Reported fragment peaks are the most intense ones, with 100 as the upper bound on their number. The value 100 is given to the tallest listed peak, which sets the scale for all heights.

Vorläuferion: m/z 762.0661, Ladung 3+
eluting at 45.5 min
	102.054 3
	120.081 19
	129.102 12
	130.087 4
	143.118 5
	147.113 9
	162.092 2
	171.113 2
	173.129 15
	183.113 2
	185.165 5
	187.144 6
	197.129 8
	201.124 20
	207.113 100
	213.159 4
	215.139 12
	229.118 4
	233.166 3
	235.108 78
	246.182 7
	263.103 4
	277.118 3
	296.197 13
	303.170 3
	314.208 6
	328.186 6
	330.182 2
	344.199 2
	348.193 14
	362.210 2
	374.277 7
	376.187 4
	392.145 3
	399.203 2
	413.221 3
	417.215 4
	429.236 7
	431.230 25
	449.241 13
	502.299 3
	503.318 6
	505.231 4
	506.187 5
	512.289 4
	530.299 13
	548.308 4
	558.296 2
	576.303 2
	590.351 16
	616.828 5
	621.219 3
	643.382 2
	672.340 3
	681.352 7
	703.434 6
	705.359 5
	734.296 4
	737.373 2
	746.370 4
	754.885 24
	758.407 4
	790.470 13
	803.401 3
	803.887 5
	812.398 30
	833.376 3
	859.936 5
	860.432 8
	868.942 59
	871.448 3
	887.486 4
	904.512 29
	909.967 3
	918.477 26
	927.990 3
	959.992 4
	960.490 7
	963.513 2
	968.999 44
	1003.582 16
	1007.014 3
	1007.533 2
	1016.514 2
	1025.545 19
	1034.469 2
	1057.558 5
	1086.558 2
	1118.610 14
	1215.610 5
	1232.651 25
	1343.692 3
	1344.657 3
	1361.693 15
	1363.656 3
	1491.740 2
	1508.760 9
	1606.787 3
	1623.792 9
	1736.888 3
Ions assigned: {"y1": 147.113, "y2": 246.182, "y3": 374.277, "y4": 503.318, "y5": 590.351, "y6": 703.434, "y7": 790.470, "y8": 904.512, "y9": 1003.582, "y9++": 502.299, "y10": 1118.610, "y11": 1232.651, "y11++": 616.828, "y12": 1361.693, "y12++": 681.352, "y13": 1508.760, "y13++": 754.885, "y14": 1623.792, "y14++": 812.398, "y15": 1736.888, "y15++": 868.942, "y16++": 918.477, "y17++": 968.999, "y18++": 1025.545, "b2": 235.108, "b3": 348.193, "b4": 449.241, "b5": 548.308, "y1-H2O": 129.102, "y1-NH3": 130.087, "y8-NH3": 887.486, "y12-H2O": 1343.692, "y12-NH3": 1344.657, "y12-H2O++": 672.340, "y13-NH3": 1491.740, "y13-NH3++": 746.370, "y14-H2O++": 803.401, "y14-NH3++": 803.887, "y15-H2O++": 859.936, "y15-NH3++": 860.432, "y16-NH3++": 909.967, "y17-H2O++": 959.992, "y17-NH3++": 960.490, "b3-H2O": 330.182, "b4-H2O": 431.230, "b5-H2O": 530.299, "b6-H2O": 643.382, "b7-H2O": 758.407, "b12-NH3": 1363.656, "a2": 207.113, "TV-CO internal": 173.129, "TV-H2O internal": 183.113, "VL-CO internal": 185.165, "IT-CO internal": 187.144, "IT-H2O internal": 197.129, "TV internal": 201.124, "VL internal": 213.159, "IT internal": 215.139, "LD internal": 229.118, "DF internal": 263.103, "FE internal": 277.118, "ITV-H2O internal": 296.197, "ITV internal": 314.208, "VLD internal": 328.186, "FIT-H2O internal": 344.199, "FIT internal": 362.210, "LDF internal": 376.187, "DFE internal": 392.145, "TVLD internal": 429.236, "LDFE internal": 505.231, "DFEN internal": 506.187, "imm(E)": 102.054, "imm(F)": 120.081}
First choice: SFITVLDFENDVNSLSEKVK (99%)
Molecular formula: C102H162N24O35
Cleavages seen: 18 of 19
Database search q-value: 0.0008
Protein match: Proline--tRNA ligase (proS, Q6LZD3)
Protein positions: 392-411
Organism: Methanococcus maripaludis

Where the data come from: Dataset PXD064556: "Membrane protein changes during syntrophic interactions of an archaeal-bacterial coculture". The study's record names Nitratidesulfovibrio vulgaris str. Hildenborough and Methanococcus maripaludis S2. Sample conditions: treatment: monoculture; material: whole cells; medium: CCMA medium, anaerobic, 37 °C; time: stationary phase. The proteins were cleaved with trypsin. Measured on Orbitrap Exploris 480 (HCD).